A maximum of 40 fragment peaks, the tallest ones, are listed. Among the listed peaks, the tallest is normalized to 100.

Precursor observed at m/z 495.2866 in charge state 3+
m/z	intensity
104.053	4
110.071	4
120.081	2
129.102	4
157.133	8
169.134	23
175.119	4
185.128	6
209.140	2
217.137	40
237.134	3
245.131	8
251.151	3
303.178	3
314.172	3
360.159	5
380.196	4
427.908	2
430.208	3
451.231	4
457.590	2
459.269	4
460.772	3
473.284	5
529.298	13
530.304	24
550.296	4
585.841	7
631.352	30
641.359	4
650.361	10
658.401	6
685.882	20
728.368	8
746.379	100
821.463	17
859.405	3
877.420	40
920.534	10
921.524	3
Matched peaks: 175.119 (y1 +R) | 459.269 (y4 +NAV) | 530.304 (y5 +A) | 658.401 (y6 +K) | 821.463 (y7 +Y) | 920.534 (y8 +V) | 460.772 (y8++) | 529.298 (y9++ +H) | 585.841 (y10++ +L) | 650.361 (y11++ +E) | 685.882 (y12++ +A) | 457.590 (y12+++) | 185.128 (b2 +LA) | 314.172 (b3 +E) | 641.359 (y11-H2O++) | 157.133 (a2) | 380.196 (internal-ELH) | 451.231 (internal-AELH) | 110.071 (immonium H)
Rank 1: LAELHVYKANAVR (0.99)
PTMs: none | Chemical formula: C67H110N20O18 | Calculated monoisotopic mass: 1482.8307 Da | Bond coverage: 10 of 12 | Protein: PDZ domain-containing protein (Amuc_2107, B2UPN8) | Protein's organism: Akkermansia muciniphila | Neutral mass: 1482.838 Da | Residues the ladder does not order: N10-V12
Looks chimeric with: IMDTGGIGAR/2 at m/z 495.76, with 245.131 (b2) | 303.178 (y3) | 360.159 (b3) | 473.284 (y5) | 631.352 (y7) | 746.379 (y8) | 877.420 (y9)

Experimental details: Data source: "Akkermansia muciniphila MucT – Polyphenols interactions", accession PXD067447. The sample was taken from Akkermansia muciniphila ATCC BAA-835. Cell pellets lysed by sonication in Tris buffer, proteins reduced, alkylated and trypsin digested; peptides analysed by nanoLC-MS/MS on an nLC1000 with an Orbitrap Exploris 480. Sample conditions: strain: MucT (ATCC BAA-835); material: cells; medium: basal medium; treatment: vehicle control; time: 21 h. Cleaved with trypsin. Setup: Orbitrap Exploris 480, HCD.